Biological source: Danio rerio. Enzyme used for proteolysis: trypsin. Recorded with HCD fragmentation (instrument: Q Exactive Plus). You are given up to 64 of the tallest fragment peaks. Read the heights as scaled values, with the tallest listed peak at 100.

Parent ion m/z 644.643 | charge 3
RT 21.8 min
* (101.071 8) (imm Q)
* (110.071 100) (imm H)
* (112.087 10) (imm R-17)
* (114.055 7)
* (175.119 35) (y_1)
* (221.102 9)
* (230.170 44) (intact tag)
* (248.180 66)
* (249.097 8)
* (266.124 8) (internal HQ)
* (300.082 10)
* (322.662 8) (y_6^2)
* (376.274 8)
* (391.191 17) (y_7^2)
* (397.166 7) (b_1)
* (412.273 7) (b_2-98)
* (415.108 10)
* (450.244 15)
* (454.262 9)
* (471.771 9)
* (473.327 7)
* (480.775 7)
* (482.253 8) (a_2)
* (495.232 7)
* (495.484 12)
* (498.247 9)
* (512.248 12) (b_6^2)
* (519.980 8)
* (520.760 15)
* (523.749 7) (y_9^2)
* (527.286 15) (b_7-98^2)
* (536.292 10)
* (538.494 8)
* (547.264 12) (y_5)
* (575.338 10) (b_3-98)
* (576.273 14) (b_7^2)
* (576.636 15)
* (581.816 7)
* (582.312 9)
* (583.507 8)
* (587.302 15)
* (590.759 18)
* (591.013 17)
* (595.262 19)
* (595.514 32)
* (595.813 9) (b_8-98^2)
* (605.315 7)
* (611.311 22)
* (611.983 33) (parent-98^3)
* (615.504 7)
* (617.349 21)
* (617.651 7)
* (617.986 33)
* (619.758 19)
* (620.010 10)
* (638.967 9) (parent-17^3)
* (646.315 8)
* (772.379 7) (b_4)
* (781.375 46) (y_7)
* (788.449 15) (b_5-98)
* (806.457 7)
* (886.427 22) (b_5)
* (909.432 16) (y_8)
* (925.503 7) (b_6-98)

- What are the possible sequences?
  (+229.16)-S(+79.97)LYVNHQHPSGPMR
Est. probability: 0.99
Alternative assignments: none in contention